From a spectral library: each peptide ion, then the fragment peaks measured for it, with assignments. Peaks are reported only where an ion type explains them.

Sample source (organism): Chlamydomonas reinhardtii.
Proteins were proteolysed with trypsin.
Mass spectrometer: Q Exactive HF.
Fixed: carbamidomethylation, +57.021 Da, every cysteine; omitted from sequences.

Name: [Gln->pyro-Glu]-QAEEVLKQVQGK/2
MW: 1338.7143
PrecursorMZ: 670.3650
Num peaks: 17
129.102 10 y1-H2O
147.113 5 y1
204.134 14 y2
314.183 11 y3-H2O
315.166 11 y3-NH3
332.192 10 y3
423.156 6 b4-H2O
431.261 13 y4
441.161 51 b4
512.238 7 a5
540.230 30 b5
559.320 29 y5
653.311 16 b6
687.408 43 y6
800.497 100 y7
891.453 42 b8-H2O
909.472 36 b8
Confidence in the match: almost certain, 99%